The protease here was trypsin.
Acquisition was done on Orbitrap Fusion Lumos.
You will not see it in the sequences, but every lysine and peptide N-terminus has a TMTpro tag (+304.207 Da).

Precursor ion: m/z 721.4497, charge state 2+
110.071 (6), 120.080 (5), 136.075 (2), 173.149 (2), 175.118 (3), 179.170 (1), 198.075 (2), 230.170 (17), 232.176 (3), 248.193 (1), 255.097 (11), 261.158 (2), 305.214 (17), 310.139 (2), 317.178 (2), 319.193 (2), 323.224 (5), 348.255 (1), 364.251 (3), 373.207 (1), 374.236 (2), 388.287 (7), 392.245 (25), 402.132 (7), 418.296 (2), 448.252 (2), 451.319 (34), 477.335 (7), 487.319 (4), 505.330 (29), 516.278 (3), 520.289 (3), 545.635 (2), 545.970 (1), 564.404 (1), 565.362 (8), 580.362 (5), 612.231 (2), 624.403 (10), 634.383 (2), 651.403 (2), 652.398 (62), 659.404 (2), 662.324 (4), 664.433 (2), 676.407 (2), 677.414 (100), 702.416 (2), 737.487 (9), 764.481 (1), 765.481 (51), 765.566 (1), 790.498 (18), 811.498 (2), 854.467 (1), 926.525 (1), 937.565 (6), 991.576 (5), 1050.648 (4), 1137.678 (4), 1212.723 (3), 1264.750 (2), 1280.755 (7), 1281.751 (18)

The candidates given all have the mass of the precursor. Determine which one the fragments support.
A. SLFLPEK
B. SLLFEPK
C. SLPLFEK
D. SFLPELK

A = SLFLPEK. Match counts for b and y ions: 11 for A, 8 for B, 7 for C and 7 for D.

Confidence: 99%
Interpreted peaks: y1 (451.319), y2 (580.362), y3 (677.414), y4 (790.498), y5 (937.565), y6 (1050.648), b1 (392.245), b2 (505.330), b3 (652.398), b4 (765.481), b6 (991.576), y3-H2O (659.404), b2-H2O (487.319), b3-H2O (634.383), a1 (364.251), a2 (477.335), a3 (624.403), a4 (737.487), int LF (261.158), imm(F) (120.080), intact tag (305.214)